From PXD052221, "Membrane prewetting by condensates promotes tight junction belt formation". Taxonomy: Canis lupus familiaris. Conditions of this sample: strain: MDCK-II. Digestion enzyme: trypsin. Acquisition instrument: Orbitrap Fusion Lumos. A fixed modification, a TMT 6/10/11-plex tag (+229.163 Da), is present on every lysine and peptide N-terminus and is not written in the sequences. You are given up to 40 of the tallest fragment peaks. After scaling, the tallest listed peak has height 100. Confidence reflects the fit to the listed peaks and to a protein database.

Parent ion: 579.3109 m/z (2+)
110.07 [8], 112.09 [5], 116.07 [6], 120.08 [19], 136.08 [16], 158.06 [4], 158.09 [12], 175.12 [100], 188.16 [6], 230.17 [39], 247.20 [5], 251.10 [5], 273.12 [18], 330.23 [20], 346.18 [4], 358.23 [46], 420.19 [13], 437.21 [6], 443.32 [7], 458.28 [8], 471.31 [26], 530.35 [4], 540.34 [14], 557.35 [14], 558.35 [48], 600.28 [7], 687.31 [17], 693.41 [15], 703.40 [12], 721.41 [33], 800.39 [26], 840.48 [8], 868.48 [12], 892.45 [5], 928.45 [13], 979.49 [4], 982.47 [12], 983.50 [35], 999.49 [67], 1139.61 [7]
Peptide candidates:
* QLSYFDR	firm, 99%
PTMs: only the fixed ones
Molecular formula: C50[13C]4H81N12[15N]O15
Calculated mass: 1156.6080 Da
Precursor error: -0.6 ppm
Cleavages seen: 6 of 6
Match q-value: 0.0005
Species: Canis lupus
Peak labels: 175.12 y1, 437.21 y3, 600.28 y4, 687.31 y5, 800.39 y6, 358.23 b1, 471.31 b2, 558.35 b3, 721.41 b4, 868.48 b5, 983.50 b6, 158.09 y1-NH3, 273.12 y2-NH3, 420.19 y3-NH3, 540.34 b3-H2O, 703.40 b4-H2O, 330.23 a1, 443.32 a2, 530.35 a3, 693.41 a4, 840.48 a5, 251.10 int SY, 112.09 Imm-R-NH3, 120.08 Imm-F, 136.08 Imm-Y, 230.17 tag ion